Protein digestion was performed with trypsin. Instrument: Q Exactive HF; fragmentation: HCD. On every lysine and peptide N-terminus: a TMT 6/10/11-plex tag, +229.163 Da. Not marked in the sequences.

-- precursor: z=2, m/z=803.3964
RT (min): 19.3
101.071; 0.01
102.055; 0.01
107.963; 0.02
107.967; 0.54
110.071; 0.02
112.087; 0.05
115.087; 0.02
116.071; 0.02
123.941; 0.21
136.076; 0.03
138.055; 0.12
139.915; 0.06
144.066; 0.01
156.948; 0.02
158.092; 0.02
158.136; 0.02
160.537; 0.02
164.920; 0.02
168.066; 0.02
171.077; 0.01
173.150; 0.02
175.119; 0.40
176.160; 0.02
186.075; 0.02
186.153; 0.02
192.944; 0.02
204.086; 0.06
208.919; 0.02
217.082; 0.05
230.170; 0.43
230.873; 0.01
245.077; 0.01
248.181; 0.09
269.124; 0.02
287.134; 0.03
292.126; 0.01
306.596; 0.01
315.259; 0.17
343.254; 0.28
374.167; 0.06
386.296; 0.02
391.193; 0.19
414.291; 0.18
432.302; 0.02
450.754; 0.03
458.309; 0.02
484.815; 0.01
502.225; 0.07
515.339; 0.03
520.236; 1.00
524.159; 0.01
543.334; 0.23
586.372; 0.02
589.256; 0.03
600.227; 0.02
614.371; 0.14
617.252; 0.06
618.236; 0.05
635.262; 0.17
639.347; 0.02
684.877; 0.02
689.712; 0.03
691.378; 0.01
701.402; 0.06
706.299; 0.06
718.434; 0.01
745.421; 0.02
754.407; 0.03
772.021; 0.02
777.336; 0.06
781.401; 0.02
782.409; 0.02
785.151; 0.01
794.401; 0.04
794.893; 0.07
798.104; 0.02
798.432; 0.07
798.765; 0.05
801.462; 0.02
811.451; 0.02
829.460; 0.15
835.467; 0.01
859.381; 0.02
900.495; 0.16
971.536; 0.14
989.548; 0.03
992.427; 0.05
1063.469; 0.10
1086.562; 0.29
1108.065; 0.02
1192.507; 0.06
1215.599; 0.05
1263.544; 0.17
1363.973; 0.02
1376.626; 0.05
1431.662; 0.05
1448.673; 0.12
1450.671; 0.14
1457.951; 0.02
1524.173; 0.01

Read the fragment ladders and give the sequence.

With m/z 803.3964 and charge 2+, the precursor has a neutral mass of 1604.778 Da.

For the y series, read from the C-terminus and start from water plus a proton (19.018):
y1 175.119: +156.101 = R
y3 391.193: +216.074 = possibly C + L/I, or D + T, or E + S (order not shown)
y4 520.236: +129.043 = E
y5 635.262: +115.026 = D
y6 706.299: +71.037 = A
y7 777.336: +71.037 = A
y9 992.427: +215.091 = possibly N + T, or Q + S (order not shown)
y10 1063.469: +71.042 = A
y11 1192.507: +129.038 = E
y12 1263.544: +71.037 = A
From the last y ion up to MH+: 342.24 = L/I with the terminal +229.16

b series, reading in from the N-terminus, initial value a proton (1.007):
b1 343.254: +342.247 = L/I with the terminal +229.16
b2 414.291: +71.037 = A
b3 543.334: +129.043 = E
b4 614.371: +71.037 = A
b5 701.402: +87.031 = S
b6 829.460: +128.058 = Q
b7 900.495: +71.035 = A
b8 971.536: +71.041 = A
b9 1086.562: +115.026 = D
b10 1215.599: +129.037 = E
From the last b ion up to MH+ less water: 372.18 = possibly W + W

Sequence with mass gaps: LAEASQAADE[gap 216.074]R. Each L may be isoleucine.

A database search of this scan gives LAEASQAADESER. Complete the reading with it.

216.074 Da is SE, whose residues add up to 216.075.
Whole peptide: calculated 1604.784 Da, measured 1604.778.

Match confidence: very high
Ions assigned: y4+ (520.236) | intact tag (230.170) | y1+ (175.119) | b9+ (1086.562) | b1+ (343.254) | b3+ (543.334) | y3+ (391.193) | b2+ (414.291) | a1+ (315.259) | y5+ (635.262) | y12+ (1263.544) | b7+ (900.495) | b6+ (829.460) | b8+ (971.536) | b4+ (614.371) | y10+ (1063.469) | y4-H2O+ (502.225) | precursor-NH3++ (794.893) | y6+ (706.299) | y11+ (1192.507) | b5+ (701.402) | y5-H2O+ (617.252) | y3-NH3+ (374.167) | y7+ (777.336) | b10+ (1215.599) | imm. R-NH3 (112.087) | int. ES (217.082) | y5-NH3+ (618.236) | y9+ (992.427) | precursor-H2O++ (794.401) | a3+ (515.339) | y2-NH3+ (287.134) | b6-H2O+ (811.451) | a6+ (801.462) | a2+ (386.296) | a4+ (586.372) | y1-NH3+ (158.092) | int. DE (245.077) | imm. E (102.055) | imm. Q (101.071)